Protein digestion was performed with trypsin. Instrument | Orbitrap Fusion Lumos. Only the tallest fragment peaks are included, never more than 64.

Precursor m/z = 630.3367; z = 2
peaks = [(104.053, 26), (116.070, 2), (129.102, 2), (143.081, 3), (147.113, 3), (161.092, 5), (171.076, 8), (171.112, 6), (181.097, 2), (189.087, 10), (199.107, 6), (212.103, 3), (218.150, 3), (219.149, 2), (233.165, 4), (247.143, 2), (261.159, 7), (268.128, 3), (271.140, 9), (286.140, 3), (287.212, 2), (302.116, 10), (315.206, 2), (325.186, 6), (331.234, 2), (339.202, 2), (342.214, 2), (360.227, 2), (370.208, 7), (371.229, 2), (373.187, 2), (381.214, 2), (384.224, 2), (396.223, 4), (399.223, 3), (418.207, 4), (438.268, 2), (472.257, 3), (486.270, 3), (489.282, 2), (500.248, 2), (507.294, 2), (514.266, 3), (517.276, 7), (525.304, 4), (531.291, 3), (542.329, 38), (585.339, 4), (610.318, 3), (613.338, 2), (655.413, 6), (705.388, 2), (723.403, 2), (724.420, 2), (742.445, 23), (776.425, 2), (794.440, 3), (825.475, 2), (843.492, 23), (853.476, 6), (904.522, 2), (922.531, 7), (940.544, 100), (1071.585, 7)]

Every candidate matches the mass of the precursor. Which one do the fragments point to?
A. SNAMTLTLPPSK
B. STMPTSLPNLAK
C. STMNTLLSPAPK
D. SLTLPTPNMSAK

Answer: B

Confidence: confident, 99%
Identified fragments:
940.544 → y9
542.329 → y5
104.053 → Imm-M
843.492 → y8
742.445 → y7
189.087 → b2
302.116 → b3-H2O
171.076 → b2-H2O
1071.585 → y10
922.531 → y9-H2O
325.186 → LPN internal
655.413 → y6
199.107 → PT internal
171.112 → PT-CO internal
161.092 → a2
396.223 → PNLA internal
525.304 → y5-NH3
268.128 → PTS-H2O internal
212.103 → PN internal
147.113 → y1
286.140 → PTS internal
218.150 → y2
610.318 → PTSLPN internal
399.223 → PTSL internal
825.475 → y8-H2O
438.268 → LPNL internal
331.234 → y3
181.097 → PT-H2O internal
129.102 → y1-H2O